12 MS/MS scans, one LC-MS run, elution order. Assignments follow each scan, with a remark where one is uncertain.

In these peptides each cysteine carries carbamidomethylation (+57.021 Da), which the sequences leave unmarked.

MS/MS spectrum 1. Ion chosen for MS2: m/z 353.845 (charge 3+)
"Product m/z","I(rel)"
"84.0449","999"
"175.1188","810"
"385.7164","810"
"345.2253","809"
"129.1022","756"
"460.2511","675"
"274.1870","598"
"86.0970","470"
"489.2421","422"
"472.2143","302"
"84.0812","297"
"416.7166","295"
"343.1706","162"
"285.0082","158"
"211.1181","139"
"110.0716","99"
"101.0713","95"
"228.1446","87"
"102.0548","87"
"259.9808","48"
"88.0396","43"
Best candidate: ARDEQDAVR, very strong
Intensity explained: 59%
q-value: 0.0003
Organism: Pseudomonas putida
Peak assignments: Imm-E-H2O 84.0449, Imm-D 88.0396, Imm-Q 101.0713, Imm-E 102.0548, y1 175.1188, b2-NH3 211.1181, b2 228.1446, y2 274.1870, b3 343.1706, y3 345.2253, y4 460.2511, b4 472.2143

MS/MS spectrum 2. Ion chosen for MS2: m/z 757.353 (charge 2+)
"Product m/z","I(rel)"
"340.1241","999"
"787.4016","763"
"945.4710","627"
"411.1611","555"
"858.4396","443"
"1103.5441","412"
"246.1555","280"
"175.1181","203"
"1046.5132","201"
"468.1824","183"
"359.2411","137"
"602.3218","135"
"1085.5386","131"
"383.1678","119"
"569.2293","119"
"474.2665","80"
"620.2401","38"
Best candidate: (-17.03)-QNNAGTSAGQQDIAR, very strong
Intensity explained: 99%
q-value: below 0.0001
Organism: Pseudomonas putida
Peak assignments: y1 175.1181, y2 246.1555, b3 340.1241, y3 359.2411, a4 383.1678, b4 411.1611, b5 468.1824, y4 474.2665, b6 569.2293, y5 602.3218, y7 787.4016, y8 858.4396, y9 945.4710, y10 1046.5132, y11-H2O 1085.5386, y11 1103.5441

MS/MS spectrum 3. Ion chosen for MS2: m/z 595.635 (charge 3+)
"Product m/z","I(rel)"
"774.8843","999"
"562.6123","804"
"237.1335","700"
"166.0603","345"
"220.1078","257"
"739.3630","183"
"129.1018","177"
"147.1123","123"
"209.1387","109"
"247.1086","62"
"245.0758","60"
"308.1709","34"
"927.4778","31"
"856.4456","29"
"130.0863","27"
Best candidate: VHAETFREQPLSNEK, weak
Peak assignments: y1-H2O 129.1018, y1-NH3 130.0863, y1 147.1123, a2 209.1387, b2 237.1335, b3 308.1709, y14+++ 562.6123, y12++ 739.3630, y13++ 774.8843

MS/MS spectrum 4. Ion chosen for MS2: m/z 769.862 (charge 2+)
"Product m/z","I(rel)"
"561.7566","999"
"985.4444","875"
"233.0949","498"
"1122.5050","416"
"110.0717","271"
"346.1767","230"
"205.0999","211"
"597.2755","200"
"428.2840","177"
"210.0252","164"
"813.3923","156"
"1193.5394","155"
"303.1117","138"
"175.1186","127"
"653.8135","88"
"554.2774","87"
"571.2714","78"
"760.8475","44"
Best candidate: TMLAHGDLEMGHAR, very strong
Intensity explained: 90%
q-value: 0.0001
Organism: Pseudomonas putida
Peak assignments: Imm-H 110.0717, y1 175.1186, a2 205.0999, b2 233.0949, b3 346.1767, b5 554.2774, y10++ 561.7566, y5 571.2714, y11++ 597.2755, y12++ 653.8135, p-H2O++ 760.8475, y7 813.3923, y9 985.4444, y10 1122.5050, y11 1193.5394

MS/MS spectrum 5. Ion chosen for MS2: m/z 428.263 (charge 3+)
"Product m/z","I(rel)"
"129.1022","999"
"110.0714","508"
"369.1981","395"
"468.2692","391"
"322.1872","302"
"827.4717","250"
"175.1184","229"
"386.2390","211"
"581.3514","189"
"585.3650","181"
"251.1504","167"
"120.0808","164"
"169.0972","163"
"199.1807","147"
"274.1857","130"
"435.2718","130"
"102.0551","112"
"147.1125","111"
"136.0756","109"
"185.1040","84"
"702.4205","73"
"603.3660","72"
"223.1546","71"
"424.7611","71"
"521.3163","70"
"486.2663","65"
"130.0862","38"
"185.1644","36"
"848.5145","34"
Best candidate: IAHLPAVIVHGR, very strong
Intensity explained: 52%
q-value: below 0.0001
Organism: Pseudomonas putida
Peak assignments: Imm-H 110.0714, internal PA 169.0972, y1 175.1184, y3++ 185.1040, internal HL-CO 223.1546, internal HL 251.1504, b3 322.1872, y3 369.1981, y8++ 424.7611, b4 435.2718, y4 468.2692, y5 581.3514, b6 603.3660, b7 702.4205, y8 848.5145

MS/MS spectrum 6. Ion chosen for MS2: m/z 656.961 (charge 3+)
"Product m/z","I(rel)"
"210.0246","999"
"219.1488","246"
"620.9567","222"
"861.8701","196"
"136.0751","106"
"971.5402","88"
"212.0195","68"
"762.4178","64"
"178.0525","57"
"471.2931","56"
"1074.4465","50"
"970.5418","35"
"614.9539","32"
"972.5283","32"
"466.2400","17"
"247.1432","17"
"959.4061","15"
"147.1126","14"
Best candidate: FVGAYNDKDSYQDYAGR, strong
Intensity explained: 27%
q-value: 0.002
Organism: Pseudomonas putida
Peak assignments: Imm-Y 136.0751, a2 219.1488, b2 247.1432, y4 466.2400, y15++ 861.8701, y9 1074.4465

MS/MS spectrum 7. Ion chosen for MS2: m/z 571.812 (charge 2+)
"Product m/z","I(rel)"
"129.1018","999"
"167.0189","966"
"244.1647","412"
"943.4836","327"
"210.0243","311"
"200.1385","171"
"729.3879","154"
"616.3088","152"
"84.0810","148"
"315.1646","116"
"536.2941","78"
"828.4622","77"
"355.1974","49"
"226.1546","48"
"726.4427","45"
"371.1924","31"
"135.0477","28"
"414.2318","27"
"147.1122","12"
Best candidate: AKDVLGWEPK, very strong
Intensity explained: 67%
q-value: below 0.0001
Organism: Pseudomonas putida
Peak assignments: Imm-K-NH3 84.0810, y1-H2O 129.1018, y1 147.1122, b2 200.1385, y2-H2O 226.1546, y2 244.1647, b3 315.1646, y3-H2O 355.1974, b4 414.2318, y9++ 536.2941, y5 616.3088, y6 729.3879, y7 828.4622, y8 943.4836

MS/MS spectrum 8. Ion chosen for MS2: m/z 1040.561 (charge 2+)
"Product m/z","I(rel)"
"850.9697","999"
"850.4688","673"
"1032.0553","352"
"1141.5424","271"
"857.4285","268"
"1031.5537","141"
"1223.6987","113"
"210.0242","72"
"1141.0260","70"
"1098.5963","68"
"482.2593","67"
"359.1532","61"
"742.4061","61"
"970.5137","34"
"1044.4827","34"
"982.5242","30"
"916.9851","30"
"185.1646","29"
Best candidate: RNMIQVDLKGTTLQYATK, strong
Intensity explained: 34%
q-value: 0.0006
Organism: Pseudomonas putida
Peak assignments: y4 482.2593, b6 742.4061, b7 857.4285, b16++ 916.9851, b8 970.5137, y9 982.5242, p-H2O++ 1031.5537, p-NH3++ 1032.0553, b9 1098.5963, y11 1223.6987

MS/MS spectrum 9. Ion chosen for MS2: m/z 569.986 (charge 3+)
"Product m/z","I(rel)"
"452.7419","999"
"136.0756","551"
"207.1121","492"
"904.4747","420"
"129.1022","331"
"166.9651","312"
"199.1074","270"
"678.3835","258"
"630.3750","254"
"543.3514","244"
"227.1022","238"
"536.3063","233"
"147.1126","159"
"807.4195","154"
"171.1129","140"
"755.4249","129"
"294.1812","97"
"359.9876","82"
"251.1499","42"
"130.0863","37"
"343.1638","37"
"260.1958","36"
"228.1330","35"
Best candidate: TPSYPHLQQIPSVIK, strong
Intensity explained: 43%
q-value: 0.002
Organism: Pseudomonas putida
Peak assignments: y1-H2O 129.1022, y1-NH3 130.0863, Imm-Y 136.0756, y1 147.1126, a2 171.1129, b2 199.1074, y2 260.1958, y14+++ 536.3063, y5 543.3514, y11++ 630.3750, y13++ 755.4249

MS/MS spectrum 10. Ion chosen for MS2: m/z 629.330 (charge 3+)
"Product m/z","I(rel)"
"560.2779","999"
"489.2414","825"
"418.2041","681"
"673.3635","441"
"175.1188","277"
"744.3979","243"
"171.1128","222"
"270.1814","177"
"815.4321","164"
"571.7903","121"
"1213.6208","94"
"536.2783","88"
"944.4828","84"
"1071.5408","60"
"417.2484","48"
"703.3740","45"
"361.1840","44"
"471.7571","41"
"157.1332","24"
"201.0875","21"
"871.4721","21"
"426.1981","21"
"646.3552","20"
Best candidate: VAVFTQGPAAEAALAAGADR, very strong
Intensity explained: 94%
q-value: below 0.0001
Organism: Pseudomonas putida
Peak assignments: b2 171.1128, y1 175.1188, internal AE 201.0875, b3 270.1814, y3 361.1840, b4 417.2484, y4 418.2041, y5 489.2414, y6 560.2779, b6 646.3552, y7 673.3635, b7 703.3740, y8 744.3979, y9 815.4321, b9 871.4721, y10 944.4828, b11 1071.5408, b13 1213.6208

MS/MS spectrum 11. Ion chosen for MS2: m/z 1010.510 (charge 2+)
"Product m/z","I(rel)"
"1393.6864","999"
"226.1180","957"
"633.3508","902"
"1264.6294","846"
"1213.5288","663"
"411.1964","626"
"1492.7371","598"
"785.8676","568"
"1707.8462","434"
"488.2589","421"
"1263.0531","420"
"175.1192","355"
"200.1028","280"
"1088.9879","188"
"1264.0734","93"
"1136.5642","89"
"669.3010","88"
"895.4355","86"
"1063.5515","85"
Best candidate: AAGLSGAVEQQLFDAMQRK, strong
Intensity explained: 48%
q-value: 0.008
Organism: Pseudomonas putida
Peak assignments: b3 200.1028, y5 633.3508, y7 895.4355, y10 1264.6294, y11 1393.6864, y12 1492.7371, y15 1707.8462

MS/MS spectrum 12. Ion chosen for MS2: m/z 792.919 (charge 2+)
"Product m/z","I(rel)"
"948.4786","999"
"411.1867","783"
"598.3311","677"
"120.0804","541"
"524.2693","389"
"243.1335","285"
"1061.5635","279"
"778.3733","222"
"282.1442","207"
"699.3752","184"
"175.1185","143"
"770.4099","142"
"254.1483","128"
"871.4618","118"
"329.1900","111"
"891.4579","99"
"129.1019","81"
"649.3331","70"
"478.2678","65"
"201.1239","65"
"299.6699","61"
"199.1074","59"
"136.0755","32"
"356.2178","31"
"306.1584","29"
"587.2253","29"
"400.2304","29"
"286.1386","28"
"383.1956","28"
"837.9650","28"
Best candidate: (-17.03)-QGLELLGLETLERM, very strong
Intensity explained: 59%
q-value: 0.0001
Organism: Pseudomonas putida
Peak assignments: internal LE 243.1335, a3 254.1483, b3 282.1442, y2 306.1584, internal LEL 356.2178, b4 411.1867, b5 524.2693, y5 649.3331, y6 778.3733, y7 891.4579, y8 948.4786, y9 1061.5635

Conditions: Material from Pseudomonas putida KT2440 was analysed. Sample conditions: strain: PaW85 (KT2440 isogenic); material: whole cells; genotype: rluA deletion; medium: M9 glucose + casamino acids; time: mid-log phase. The sample was digested using trypsin. The instrument in this experiment was LTQ Orbitrap XL.